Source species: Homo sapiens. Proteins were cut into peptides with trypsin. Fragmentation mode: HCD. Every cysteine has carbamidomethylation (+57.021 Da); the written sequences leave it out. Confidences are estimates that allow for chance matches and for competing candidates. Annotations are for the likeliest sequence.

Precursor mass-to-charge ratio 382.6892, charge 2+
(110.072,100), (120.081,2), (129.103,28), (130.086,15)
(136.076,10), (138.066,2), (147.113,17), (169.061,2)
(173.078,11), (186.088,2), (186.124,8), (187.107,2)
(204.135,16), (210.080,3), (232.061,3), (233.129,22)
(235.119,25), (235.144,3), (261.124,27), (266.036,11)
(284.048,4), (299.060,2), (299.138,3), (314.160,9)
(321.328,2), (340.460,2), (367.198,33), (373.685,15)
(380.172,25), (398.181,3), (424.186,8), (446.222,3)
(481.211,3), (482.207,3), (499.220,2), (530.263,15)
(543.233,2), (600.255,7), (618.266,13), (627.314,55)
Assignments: 147.113 is y1, 204.135 is y2, 367.198 is y3, 530.263 is y4, 627.314 is y5, 314.160 is y5^2, 235.119 is b2, 398.181 is b3, 618.266 is b5, 129.103 is y1-18, 130.086 is y1-17, 186.124 is y2-18, 187.107 is y2-17, 380.172 is b3-18, 543.233 is b4-18, 600.255 is b5-18, 373.685 is p-18^2, 233.129 is PY-28 internal, 261.124 is PY internal, 424.186 is PYY internal, 481.211 is PYYG internal, 110.072 is Imm-H, 136.076 is Imm-Y
Peptide candidates:
1. HPYYGK, confident, 99%
Theoretical neutral mass: 763.3653 Da | Intensity explained: 88% | Backbone bonds with an ion: 5 of 5 | Organism: Homo sapiens | Residues the ladder does not order: none